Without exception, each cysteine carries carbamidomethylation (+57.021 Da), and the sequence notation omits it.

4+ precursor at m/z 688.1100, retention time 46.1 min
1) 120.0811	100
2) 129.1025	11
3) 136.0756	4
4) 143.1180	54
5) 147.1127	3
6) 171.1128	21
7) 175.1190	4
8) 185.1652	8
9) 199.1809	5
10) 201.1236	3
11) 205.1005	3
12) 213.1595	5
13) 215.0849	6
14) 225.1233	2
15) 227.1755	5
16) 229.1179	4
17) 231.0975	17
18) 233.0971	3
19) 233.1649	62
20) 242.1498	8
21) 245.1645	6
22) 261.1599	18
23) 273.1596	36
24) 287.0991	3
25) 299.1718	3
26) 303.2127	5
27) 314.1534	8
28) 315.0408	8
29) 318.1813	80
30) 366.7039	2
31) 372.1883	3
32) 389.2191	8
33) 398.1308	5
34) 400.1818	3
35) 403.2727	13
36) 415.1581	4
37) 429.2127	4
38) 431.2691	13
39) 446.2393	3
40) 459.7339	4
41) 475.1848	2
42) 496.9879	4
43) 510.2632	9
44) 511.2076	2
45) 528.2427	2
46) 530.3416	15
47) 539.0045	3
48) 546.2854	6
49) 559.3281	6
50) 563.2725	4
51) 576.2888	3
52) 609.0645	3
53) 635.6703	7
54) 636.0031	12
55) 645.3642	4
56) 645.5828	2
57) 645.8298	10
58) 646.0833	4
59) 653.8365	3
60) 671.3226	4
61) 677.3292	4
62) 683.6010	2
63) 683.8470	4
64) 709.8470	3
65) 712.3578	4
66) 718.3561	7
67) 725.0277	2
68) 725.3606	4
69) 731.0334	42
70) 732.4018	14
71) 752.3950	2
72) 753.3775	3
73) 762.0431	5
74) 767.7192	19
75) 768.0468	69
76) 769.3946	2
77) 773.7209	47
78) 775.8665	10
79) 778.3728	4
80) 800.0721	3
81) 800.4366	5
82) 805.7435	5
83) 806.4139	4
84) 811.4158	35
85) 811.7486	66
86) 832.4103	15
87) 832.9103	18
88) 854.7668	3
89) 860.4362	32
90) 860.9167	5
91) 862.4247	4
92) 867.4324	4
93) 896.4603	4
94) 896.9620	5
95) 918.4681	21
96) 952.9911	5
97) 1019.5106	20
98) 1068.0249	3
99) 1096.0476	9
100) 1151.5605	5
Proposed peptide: GLFIQGNDLKIDESSLTGESDQVRK
How sure: high
Lower-ranked matches: none in contention
Precursor error: +6.5 ppm; Bonds covered: 17 of 24; Protein match: Plasma membrane calcium-transporting ATPase 2 (ATP2B2, Q01814); Organism: Homo sapiens; Observed mass: 2748.411 Da; Order taken from the database: G1-L2, G6-D8, S14-L16, G18-E19, Q22-V23
Peak assignments: immonium F 120.08; y1-H2O 129.10; a2 143.12; y1 147.11; b2 171.11; int SL 201.12; int DL 229.12; int LF-CO 233.16; int IQ 242.15; int LF 261.16; int GND 287.10; int IQG 299.17; y2 303.21; b3 318.18; y6++ 366.70; int FIQ 389.22; int GNDL 400.18; a4 403.27; int QGND 415.16; b4 431.27; int FIQG 446.24; y8++ 459.73; y9++ 510.26; y4 530.34; b5 559.33; y17+++ 635.67; y17+++ isotope 636.00; y5 645.36; y23++++ 645.58; y12++ 653.84; precursor-H2O++++ 683.60; precursor-NH3++++ 683.85; y13-NH3++ 709.85; y13++ 718.36; y20+++ 731.03; y6 732.40; y21+++ 773.72; y14++ 775.87; y22+++ 811.42; y22+++ isotope 811.75; y15++ 832.41; y15++ isotope 832.91; y23+++ 860.44; y16++ 896.46; y16++ isotope 896.96; y8 918.47; y17++ 952.99; y9 1019.51; y20++ 1096.05; y21-NH3++ 1151.56

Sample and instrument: In terms of species, the sample is from Homo sapiens. Fragmentation = HCD.